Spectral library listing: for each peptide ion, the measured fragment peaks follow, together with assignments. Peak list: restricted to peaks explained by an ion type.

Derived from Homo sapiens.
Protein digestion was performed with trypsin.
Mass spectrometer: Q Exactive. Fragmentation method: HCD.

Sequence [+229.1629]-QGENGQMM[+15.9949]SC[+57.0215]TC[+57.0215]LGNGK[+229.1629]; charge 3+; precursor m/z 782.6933
133.04	48	C(cam) immonium
230.17	381	cleaved tag
235.07	73	int. M[+15.9949]S
248.07	45	int. SC[+57.0215]
279.08	37	int. MM[+15.9949]
330.23	42	a(1)
358.23	135	b(1)
376.28	135	y(1)
415.25	64	b(2)
433.30	369	y(2)
544.29	244	b(3)
547.34	234	y(3)
587.33	72	y(4)-NH3
604.36	999	y(4)
658.33	224	b(4)
715.36	198	b(5)
717.44	348	y(5)
815.42	244	a(6)
826.38	41	b(6)-NH3
843.42	775	b(6)
877.47	165	y(6)
957.43	48	b(7)-NH3
974.45	377	b(7)
978.52	53	y(7)
1057.49	131	b(8)-CH4SO
1121.49	70	b(8)
1144.53	70	b(9)-CH4SO
Est. probability: 99%

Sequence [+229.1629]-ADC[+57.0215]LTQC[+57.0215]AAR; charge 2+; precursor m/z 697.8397
133.04	58	C(cam) immonium
157.11	35	y(1)-H2O
158.09	166	y(1)-NH3
175.12	342	y(1)
229.13	55	y(2)-NH3
230.17	999	cleaved tag
273.21	73	a(1)
301.21	87	b(1)
416.23	354	b(2)
460.20	51	y(4)-NH3
548.27	51	a(3)
576.27	233	b(3)
661.36	90	a(4)
688.83	45	parent-H2O++
689.35	277	b(4)
772.39	60	b(5)-H2O
790.40	233	b(5)
819.41	92	y(7)
918.45	87	b(6)
979.44	479	y(8)
1094.47	149	y(9)
1149.54	55	b(8)
Est. probability: 99%

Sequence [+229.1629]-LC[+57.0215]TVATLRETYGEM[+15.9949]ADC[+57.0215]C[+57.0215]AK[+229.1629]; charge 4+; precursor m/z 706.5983
133.04	144	C(cam) immonium
136.08	72	Y immonium
230.17	737	cleaved tag
304.17	57	y(3)++
315.26	130	a(1)
343.25	184	b(1)
376.28	810	y(1)
447.31	999	y(2)
503.28	87	b(2)
572.84	58	b(8)++
604.33	228	b(3)
607.34	522	y(3)
678.88	55	b(10)-H2O++
687.89	147	b(10)++
703.40	151	b(4)
767.37	653	y(4)
769.42	122	b(11)++
774.44	131	b(5)
797.93	396	b(12)++
862.45	438	b(13)++
875.48	74	b(6)
882.40	157	y(5)
Est. probability: 90%

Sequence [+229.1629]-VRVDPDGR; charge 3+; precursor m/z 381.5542
158.09	108	y(1)-NH3
175.12	124	y(1)
185.09	43	int. DP-CO
213.09	57	int. DP
215.11	92	y(2)-NH3
222.61	27	y(4)++
230.17	606	cleaved tag
232.14	999	y(2)
243.17	338	b(2)++
301.24	50	a(1)
329.24	111	b(1)
330.14	22	y(3)-NH3
347.17	90	y(3)
350.22	902	b(4)++
427.19	25	y(4)-NH3
444.22	471	y(4)
456.26	129	b(6)++
468.31	247	b(2)-NH3
567.38	77	b(3)-NH3
682.41	64	b(4)-NH3
Est. probability: 99%

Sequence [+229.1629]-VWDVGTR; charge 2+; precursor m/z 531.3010
158.09	141	y(1)-NH3
159.08	53	int. GT
159.09	28	W immonium
175.12	322	y(1)
230.17	596	cleaved tag
259.14	71	y(2)-NH3
301.24	200	a(1)
302.11	75	int. WD
316.16	98	y(3)-NH3
329.24	278	b(1)
333.19	58	y(3)
414.25	16	y(4)-H2O
415.23	95	y(4)-NH3
432.26	999	y(4)
487.32	21	a(2)
515.32	98	b(2)
522.29	20	parent-H2O++
547.28	67	y(5)
630.34	839	b(3)
729.41	101	b(4)
733.36	137	y(6)
786.44	111	b(5)
Est. probability: 99%